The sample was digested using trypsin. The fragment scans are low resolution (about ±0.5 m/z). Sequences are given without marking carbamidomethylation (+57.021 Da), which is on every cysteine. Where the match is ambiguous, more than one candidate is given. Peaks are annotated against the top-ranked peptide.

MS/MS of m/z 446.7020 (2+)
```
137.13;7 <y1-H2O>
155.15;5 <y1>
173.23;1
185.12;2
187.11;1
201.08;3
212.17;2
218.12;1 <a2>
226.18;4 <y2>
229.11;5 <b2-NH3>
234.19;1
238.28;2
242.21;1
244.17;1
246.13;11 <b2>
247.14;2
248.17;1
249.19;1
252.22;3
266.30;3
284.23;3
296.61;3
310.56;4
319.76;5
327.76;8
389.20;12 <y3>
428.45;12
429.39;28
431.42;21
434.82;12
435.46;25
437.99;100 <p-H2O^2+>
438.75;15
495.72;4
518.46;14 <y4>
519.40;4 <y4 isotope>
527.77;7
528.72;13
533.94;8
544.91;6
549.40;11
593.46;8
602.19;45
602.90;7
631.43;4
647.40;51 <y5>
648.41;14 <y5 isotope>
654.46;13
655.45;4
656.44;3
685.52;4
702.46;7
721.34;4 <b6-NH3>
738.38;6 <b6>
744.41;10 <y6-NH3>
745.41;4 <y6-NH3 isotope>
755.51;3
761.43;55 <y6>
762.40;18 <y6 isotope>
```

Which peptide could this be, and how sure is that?
MNEEYAK[+8.0142]
Chance of being right: 99%
Close rivals: nothing close

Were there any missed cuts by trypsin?
No missed cleavages.

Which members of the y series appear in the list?
y1, y2, y3, y4, y5 and y6.